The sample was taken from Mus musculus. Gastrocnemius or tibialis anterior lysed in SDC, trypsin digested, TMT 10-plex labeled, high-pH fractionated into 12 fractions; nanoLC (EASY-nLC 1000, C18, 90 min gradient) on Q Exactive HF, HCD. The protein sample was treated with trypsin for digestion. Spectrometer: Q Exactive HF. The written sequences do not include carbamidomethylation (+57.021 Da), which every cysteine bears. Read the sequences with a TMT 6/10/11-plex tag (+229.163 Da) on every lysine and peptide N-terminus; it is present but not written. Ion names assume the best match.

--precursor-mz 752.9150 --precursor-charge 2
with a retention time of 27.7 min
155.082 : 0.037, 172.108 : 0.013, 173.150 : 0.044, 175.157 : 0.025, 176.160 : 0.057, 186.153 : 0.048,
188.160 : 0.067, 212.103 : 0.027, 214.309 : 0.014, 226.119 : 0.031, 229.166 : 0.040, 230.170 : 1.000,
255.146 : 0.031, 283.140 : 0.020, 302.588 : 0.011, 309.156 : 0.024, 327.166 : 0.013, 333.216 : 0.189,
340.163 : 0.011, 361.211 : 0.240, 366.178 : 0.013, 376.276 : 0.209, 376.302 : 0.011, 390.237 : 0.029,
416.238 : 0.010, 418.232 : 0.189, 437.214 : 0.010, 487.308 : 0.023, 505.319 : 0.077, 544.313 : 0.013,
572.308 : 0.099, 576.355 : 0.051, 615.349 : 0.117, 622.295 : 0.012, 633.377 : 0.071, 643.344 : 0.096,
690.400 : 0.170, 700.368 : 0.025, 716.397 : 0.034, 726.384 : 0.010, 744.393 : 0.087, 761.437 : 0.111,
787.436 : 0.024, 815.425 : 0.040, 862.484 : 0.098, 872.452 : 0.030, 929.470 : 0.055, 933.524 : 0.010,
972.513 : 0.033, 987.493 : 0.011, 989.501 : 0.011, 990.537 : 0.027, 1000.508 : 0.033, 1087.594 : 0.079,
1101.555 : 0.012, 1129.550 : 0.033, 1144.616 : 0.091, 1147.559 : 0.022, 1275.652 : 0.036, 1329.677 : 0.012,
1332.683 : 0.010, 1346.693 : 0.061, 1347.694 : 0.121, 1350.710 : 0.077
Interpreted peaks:
376.276  y1
505.319  y2
576.355  y3
633.377  y4
690.400  y5
761.437  y6
862.484  y7
933.524  y8
990.537  y9
1087.594  y10
1144.616  y11
361.211  b1
418.232  b2
572.308  b4
643.344  b5
744.393  b6
815.425  b7
872.452  b8
929.470  b9
1000.508  b10
1129.550  b11
487.308  y2-H2O
726.384  b6-H2O
333.216  a1
390.237  a2
544.313  a4
615.349  a5
716.397  a6
787.436  a7
972.513  a10
1101.555  a11
155.082  int. GP
212.103  int. GPG
226.119  int. PGA
283.140  int. GPGA
327.166  int. PGAT
230.170  tag ion
Proposed sequence: MGPGATAGGAEK (confidence 99%)
Modifications: only the fixed ones
Molecular formula: C58[13C]8H111N15[15N]2O20S
Monoisotopic mass: 1503.8121 Da
Error: +2.2 ppm
Cleavages seen: 11 of 11
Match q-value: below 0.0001
Protein: Ras-related protein Rab-1A (Rab1a, P62821)
Location: 176-187
Protein's organism: Mus musculus
Residues whose order the peaks leave open: none